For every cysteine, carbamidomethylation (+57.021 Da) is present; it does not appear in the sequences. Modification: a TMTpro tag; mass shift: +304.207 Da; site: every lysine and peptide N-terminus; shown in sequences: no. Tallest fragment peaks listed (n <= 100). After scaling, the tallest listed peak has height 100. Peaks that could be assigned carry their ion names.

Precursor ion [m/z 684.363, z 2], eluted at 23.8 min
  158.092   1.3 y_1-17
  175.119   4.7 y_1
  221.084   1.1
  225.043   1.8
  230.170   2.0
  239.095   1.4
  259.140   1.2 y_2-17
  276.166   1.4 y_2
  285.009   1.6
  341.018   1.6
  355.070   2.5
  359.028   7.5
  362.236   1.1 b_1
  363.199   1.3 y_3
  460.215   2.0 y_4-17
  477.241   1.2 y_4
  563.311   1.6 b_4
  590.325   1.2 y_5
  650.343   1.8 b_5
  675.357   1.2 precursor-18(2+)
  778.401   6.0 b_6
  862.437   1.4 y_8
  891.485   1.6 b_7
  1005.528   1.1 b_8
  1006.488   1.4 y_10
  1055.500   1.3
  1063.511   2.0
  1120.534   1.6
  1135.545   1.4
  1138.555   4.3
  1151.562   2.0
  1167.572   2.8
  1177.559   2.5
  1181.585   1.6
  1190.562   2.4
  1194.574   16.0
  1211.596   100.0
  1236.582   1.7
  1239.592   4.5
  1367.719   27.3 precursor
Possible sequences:
1. GGSGSQINSTR - 90%
PTMs: only the fixed ones
Formula: C48[13C]7H95N17[15N]2O21
Bonds covered: 9 of 10
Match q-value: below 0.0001
Source protein: mRNA decay activator protein ZFP36L2 (Zfp36l2, P23949)
Position in protein: 145-155
Taxon: Mus musculus
Order not shown by the fragments: G2-S3

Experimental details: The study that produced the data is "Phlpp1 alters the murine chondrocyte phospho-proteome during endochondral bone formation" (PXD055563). Sample source (organism): Mus musculus. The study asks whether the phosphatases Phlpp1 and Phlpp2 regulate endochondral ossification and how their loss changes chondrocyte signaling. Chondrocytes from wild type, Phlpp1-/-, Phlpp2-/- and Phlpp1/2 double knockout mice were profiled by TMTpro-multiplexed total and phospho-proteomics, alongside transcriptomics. Conditions of this sample: material: chondrocytes; extract: total protein (unenriched); fraction: 06. Protein digestion was performed with trypsin. Instrument: Orbitrap Fusion Lumos.